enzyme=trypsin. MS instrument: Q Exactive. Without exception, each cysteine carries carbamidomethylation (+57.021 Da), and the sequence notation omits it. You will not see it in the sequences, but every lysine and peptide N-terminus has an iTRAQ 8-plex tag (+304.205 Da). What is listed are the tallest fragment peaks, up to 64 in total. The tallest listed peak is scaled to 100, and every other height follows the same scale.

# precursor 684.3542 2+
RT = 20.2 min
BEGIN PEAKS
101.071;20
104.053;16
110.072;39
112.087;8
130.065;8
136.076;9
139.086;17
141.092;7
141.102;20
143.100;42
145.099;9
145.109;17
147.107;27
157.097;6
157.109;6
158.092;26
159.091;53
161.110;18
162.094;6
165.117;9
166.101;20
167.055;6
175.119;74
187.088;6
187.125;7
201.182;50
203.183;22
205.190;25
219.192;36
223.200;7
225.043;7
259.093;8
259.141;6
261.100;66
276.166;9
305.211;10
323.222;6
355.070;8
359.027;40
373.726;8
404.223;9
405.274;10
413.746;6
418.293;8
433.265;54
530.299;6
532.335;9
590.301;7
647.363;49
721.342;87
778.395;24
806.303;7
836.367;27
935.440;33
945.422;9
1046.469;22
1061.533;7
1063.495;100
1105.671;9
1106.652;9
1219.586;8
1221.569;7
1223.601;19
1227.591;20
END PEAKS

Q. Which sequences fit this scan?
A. QVDMWQTR
Match probability: 99%
Not ruled out: n/a

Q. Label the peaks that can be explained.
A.
721.342,y5
175.119,y1
433.265,b1
159.091,immonium W
647.363,b3
935.440,y7
836.367,y6
158.092,y1-NH3
778.395,b4
101.071,immonium Q
104.053,immonium M
405.274,a1
305.211,intact tag
276.166,y2
532.335,b2
404.223,y3
112.087,immonium R-NH3
590.301,y4
157.109,y1-H2O
259.141,y2-NH3

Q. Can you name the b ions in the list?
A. b1, b2, b3 and b4.

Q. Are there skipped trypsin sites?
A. No.

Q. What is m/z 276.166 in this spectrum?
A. mz=276.166; ion=y2; description=the last 2 residues (TR), charge 1+

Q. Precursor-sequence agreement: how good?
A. Referenced to the computed m/z of 684.3558, the error is -2.3 ppm.